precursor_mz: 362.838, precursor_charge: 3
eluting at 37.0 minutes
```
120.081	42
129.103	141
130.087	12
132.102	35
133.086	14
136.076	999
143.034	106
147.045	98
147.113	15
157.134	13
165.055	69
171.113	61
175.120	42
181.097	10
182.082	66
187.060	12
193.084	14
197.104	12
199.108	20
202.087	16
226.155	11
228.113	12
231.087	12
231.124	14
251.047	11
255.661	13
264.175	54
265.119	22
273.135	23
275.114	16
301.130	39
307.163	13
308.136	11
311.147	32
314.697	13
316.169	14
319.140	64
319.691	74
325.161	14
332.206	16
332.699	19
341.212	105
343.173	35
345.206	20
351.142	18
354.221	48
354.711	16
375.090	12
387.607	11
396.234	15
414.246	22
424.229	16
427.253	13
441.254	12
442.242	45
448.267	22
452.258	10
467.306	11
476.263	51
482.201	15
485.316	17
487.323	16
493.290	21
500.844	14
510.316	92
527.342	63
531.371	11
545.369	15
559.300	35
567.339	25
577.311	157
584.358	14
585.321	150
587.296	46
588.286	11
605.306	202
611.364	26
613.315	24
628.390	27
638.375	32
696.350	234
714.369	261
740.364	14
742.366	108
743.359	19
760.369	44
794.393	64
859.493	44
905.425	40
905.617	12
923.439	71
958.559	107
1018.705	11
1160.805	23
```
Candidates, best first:
- YEGRVYHY (0.98)
Mods: none
Cleavages seen: 5 of 7
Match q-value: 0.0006
Fragment annotation: imm(Y) 136.076 | b5 605.306 | a5 577.311 | y7 923.439 | y1 182.082 | y6 794.393 | y2 319.140 | internal GRVY 476.263 | b5-H2O 587.296 | internal EGRV 442.242 | b7 905.425 | y2-H2O 301.130 | internal EGR 343.173 | a2 265.119 | y3 482.201 | internal EGR-H2O 325.161 | b5-NH3 588.286

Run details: Sample source (organism): Homo sapiens. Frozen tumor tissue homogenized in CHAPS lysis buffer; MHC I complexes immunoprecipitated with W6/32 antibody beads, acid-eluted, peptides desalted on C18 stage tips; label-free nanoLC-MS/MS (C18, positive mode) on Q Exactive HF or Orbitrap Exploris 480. Sample conditions: material: lung tumor tissue; clinical group: non-small cell lung carcinoma; extract: MHC class I immunoprecipitation (W6/32), eluted peptides. Data were acquired on peptides that had not been treated with a protease.